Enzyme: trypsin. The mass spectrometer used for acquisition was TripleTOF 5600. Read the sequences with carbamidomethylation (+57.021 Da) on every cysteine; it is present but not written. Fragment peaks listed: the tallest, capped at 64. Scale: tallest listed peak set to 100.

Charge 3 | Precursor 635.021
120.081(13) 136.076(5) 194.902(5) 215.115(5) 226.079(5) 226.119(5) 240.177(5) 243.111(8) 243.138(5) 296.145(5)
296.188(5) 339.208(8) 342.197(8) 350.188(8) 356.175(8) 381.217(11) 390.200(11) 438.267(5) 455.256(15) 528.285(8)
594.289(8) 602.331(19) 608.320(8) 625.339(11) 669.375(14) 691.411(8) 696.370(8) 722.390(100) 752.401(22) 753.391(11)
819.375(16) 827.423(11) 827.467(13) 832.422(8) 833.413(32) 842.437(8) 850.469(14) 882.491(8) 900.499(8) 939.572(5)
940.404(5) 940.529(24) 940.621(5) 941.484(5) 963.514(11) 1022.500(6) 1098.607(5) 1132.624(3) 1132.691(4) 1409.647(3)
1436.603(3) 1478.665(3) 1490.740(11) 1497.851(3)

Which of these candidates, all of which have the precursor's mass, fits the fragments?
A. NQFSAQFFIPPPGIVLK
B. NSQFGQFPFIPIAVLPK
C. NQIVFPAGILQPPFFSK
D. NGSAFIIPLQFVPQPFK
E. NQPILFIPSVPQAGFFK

C: NQIVFPAGILQPPFFSK. Per candidate, the matched b and y ions number 1 for A, 0 for B, 9 for C, 0 for D and 2 for E.

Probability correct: 0.99
Peak annotations: 722.390 y_6, 833.413 y_7-NH3, 940.529 b_9, 752.401 b_7-H2O, 602.331 b_5, 455.256 b_4, 120.081 imm F, 963.514 y_8, 381.217 y_3, 625.339 y_5, 753.391 b_7-NH3, 832.422 y_7-H2O, 243.111 b_2, 528.285 y_4, 215.115 a_2, 226.079 b_2-NH3, 226.119 internal QP